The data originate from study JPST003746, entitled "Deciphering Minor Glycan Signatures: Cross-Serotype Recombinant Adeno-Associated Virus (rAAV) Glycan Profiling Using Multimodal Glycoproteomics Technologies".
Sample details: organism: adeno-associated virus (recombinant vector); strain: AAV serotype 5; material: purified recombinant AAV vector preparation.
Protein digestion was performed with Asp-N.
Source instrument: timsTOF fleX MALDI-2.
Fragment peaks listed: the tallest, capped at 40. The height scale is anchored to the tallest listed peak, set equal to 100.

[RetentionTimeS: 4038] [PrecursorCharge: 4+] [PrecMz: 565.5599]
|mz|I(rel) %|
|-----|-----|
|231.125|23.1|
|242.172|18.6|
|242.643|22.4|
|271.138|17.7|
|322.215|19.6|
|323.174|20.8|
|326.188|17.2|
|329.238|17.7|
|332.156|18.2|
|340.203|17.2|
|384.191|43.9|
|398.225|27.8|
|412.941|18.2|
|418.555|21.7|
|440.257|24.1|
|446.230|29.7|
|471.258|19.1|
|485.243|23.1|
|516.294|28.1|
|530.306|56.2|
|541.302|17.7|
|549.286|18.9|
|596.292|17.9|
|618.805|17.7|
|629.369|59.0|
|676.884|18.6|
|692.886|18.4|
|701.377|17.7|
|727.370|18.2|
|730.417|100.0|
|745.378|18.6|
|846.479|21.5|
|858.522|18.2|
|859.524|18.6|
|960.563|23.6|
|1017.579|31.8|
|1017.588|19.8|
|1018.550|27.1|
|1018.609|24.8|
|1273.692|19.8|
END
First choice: DTKWTLLQEQGTKTVRQNL
Posterior probability: 90%
Chemical formula: C98H163N29O32 | Calculated mass: 2258.2019 Da | Mass error: +3.8 ppm | Share of listed intensity explained: 34% | Bonds covered: 7 of 18 | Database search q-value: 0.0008 | Neutral mass: 2258.210 Da | Termini: one end was not made by the enzyme | Stretches of unproven order: D1-L6, E9-T12, R16-L19
Marked peaks: y6 730.417, y5 629.369, y4 530.306, y11 1273.692, b9-H2O++ 549.286, b6 745.378, y7 isotope 859.524, b6-H2O 727.370, y7 858.522, y12++ 701.377